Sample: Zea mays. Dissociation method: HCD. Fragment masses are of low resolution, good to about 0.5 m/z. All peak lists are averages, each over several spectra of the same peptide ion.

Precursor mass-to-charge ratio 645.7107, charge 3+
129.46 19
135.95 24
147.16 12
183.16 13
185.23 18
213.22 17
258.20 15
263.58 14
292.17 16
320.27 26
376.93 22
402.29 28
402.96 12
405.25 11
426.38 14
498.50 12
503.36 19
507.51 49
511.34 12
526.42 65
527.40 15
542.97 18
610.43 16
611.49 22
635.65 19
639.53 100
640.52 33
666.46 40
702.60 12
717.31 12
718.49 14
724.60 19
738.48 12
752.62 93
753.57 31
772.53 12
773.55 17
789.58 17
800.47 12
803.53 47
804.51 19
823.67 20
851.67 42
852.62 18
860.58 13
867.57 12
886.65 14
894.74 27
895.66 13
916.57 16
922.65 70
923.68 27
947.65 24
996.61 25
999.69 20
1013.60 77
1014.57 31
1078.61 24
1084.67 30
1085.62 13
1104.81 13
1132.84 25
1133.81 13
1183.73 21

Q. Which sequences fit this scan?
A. RIQQLIVAPLHYVQEK, firm, 99%

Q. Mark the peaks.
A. 639.53 [b5], 752.62 [b6], 1013.60 [y8], 922.65 [b8], 526.42 [b4], 507.51 [y8^2], 803.53 [y6], 851.67 [b7], 666.46 [y5], 640.52 [b5 iso1], 1014.57 [y8 iso1], 753.57 [b6 iso1], 1084.67 [y9], 402.29 [y6^2], 923.68 [b8 iso1], 320.27 [b5^2], 996.61 [y8-NH3], 1132.84 [b10], 135.95 [b2^2], 611.49 [a5], 376.93 [b6^2], 1183.73 [y10], 823.67 [a7], 804.51 [y6 iso1], 503.36 [y4], 635.65 [b11^2], 724.60 [a6], 542.97 [y9^2], 852.62 [b7 iso1], 916.57 [y7], 527.40 [b4 iso1], 258.20 [y2-H2O], 426.38 [b7^2], 1133.81 [b10 iso1], 1085.62 [y9 iso1], 717.31 [b12^2], 147.16 [y1], 498.50 [y8-H2O^2 or a4]

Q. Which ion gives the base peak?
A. The m/z 639.53 peak is b5, meaning the first 5 residues (RIQQL), charge 1+.

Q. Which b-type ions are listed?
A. b2, b4, b5, b6, b7, b8, b10, b11 and b12.